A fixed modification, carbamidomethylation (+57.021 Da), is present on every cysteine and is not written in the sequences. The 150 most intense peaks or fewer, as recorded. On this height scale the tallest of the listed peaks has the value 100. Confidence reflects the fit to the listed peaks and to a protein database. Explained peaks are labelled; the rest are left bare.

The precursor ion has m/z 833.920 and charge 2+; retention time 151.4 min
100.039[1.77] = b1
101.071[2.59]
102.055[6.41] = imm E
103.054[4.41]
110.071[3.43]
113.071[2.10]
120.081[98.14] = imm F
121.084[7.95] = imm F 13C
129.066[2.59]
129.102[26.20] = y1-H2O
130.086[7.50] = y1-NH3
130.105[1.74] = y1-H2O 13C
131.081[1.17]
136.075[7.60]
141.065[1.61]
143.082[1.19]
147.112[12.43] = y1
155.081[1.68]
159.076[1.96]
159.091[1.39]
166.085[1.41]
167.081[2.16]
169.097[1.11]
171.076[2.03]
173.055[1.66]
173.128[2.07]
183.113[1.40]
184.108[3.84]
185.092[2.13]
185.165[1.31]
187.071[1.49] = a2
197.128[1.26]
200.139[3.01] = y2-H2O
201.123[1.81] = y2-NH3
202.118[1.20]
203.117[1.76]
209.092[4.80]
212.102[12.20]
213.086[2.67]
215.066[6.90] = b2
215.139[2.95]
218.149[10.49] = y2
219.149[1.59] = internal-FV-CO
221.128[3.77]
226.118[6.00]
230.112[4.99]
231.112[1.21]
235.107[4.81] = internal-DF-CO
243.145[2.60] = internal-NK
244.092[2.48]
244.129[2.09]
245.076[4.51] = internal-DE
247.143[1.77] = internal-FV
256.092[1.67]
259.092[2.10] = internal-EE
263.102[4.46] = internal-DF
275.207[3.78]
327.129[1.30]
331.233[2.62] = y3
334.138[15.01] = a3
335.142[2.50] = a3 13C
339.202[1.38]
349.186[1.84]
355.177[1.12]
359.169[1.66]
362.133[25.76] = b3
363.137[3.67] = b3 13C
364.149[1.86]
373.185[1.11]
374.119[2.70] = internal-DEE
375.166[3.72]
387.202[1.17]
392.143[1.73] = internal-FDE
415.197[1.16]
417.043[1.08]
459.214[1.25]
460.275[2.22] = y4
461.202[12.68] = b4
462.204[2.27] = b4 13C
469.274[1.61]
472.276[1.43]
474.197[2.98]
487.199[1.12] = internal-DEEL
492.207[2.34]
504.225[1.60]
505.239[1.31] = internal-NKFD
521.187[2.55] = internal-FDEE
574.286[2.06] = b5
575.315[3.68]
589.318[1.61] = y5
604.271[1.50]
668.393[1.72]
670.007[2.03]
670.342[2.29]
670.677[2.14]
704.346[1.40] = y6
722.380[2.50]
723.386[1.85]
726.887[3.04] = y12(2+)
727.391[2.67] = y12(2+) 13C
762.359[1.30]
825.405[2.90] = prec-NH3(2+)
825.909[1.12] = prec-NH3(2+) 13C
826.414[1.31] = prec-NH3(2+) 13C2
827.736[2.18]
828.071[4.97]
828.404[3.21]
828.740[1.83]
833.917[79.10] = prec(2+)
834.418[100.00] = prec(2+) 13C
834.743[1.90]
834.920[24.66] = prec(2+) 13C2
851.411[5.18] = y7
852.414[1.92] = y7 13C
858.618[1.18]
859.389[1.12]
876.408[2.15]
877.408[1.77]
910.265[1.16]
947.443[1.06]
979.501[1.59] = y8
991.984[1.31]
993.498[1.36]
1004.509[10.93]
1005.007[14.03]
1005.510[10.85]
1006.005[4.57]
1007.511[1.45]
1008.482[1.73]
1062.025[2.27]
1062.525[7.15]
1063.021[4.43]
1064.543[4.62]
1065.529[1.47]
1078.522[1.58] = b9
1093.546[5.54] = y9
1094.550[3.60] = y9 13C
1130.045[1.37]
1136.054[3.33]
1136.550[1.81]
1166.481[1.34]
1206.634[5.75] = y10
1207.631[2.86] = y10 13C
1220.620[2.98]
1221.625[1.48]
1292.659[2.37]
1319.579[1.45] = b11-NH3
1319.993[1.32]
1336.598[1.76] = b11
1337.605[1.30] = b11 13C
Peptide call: (ac)-GDFVINKFDEELAK
Estimated probability: 99%
Other contenders: none in contention
PTMs: acetylation on the N-terminus; Formula: C76H115N17O25; Monoisotopic mass: 1665.8250 Da; Cleavages seen: 13 of 13; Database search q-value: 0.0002; Taxon: Brugia malayi; Neutral mass: 1665.825 Da

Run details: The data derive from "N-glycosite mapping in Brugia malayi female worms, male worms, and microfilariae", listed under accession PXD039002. Sample: Brugia malayi. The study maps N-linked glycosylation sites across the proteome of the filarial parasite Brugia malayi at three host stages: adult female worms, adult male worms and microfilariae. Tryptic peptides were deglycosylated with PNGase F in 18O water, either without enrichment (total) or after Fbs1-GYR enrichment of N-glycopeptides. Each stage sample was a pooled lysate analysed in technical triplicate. The sample: material: whole worms; time: adult male; treatment: PNGase F deglycosylation in 18O water; extract: total tryptic peptides (no enrichment). Protease: trypsin. Measured on Q Exactive.